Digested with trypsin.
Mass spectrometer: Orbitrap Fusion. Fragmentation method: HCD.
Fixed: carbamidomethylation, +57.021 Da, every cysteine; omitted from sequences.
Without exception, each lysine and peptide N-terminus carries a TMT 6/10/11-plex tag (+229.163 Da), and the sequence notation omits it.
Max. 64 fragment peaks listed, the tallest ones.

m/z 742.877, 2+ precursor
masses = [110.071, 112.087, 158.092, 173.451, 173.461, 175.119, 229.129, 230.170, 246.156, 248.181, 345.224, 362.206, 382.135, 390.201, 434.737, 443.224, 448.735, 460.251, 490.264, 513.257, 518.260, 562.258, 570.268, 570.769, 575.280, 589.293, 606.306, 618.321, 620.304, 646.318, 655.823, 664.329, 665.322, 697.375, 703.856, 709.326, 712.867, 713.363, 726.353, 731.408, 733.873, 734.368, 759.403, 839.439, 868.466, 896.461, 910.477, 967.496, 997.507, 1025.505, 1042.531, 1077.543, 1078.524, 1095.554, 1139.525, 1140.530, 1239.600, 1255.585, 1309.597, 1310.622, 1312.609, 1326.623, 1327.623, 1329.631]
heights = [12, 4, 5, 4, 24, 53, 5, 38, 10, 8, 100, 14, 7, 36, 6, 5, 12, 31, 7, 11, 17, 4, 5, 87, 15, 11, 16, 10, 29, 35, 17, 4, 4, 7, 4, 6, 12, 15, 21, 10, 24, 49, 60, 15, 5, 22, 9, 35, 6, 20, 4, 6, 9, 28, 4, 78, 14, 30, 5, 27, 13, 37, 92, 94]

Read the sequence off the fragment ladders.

The precursor sits at m/z 742.877 with charge 2+, so the neutral mass is 1483.739 Da.

Stepping through the y ions from the C-terminus, beginning from water plus a proton (19.018):
y1 175.119: +156.101 = R
y2 246.156: +71.037 = A
y3 345.224: +99.068 = V
y4 460.251: +115.027 = D
y5 589.293: +129.042 = E
y6 726.353: +137.060 = H
y7 839.439: +113.086 = L/I
y8 910.477: +71.038 = A
y9 967.496: +57.019 = G
y10 1095.554: +128.058 = Q
End of the y ladder to MH+: 389.19 = C(+57.02) with the terminal +229.16

b series, read from the N-terminus, beginning at a proton (1.007):
b1 390.201: +389.194 = C(+57.02) with the terminal +229.16
b2 518.260: +128.059 = Q
b3 575.280: +57.020 = G
b4 646.318: +71.038 = A
b5 759.403: +113.085 = L/I
b6 896.461: +137.058 = H
b7 1025.505: +129.044 = E
b8 1140.530: +115.025 = D
b9 1239.600: +99.070 = V
Remainder from the last b ion to MH+ minus water: 227.14 = a gap that could be A + R, or L/I + N, or Q + V

The matched peptide is CQGALHEDVAR, calculated mass 1483.740 Da. These steps cannot tell L from I.

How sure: almost certain
Explained peaks:
mz,ion
110.071,immonium H
112.087,immonium R-NH3
158.092,y1-NH3
175.119,y1
229.129,y2-NH3
230.170,cleaved tag
246.156,y2
345.224,y3
362.206,a1
382.135,internal-HED
390.201,b1
443.224,y4-NH3
448.735,b6^2+
460.251,y4
490.264,a2
513.257,b7^2+
518.260,b2
562.258,b8-NH3^2+
570.769,b8^2+
575.280,b3
589.293,y5
618.321,a4
620.304,b9^2+
646.318,b4
655.823,b10^2+
709.326,y6-NH3
726.353,y6
731.408,a5
733.873,prec-H2O^2+
734.368,prec-NH3^2+
759.403,b5
839.439,y7
868.466,a6
896.461,b6
910.477,y8
967.496,y9
997.507,a7
1025.505,b7
1077.543,y10-H2O
1078.524,y10-NH3
1095.554,y10
1140.530,b8
1239.600,b9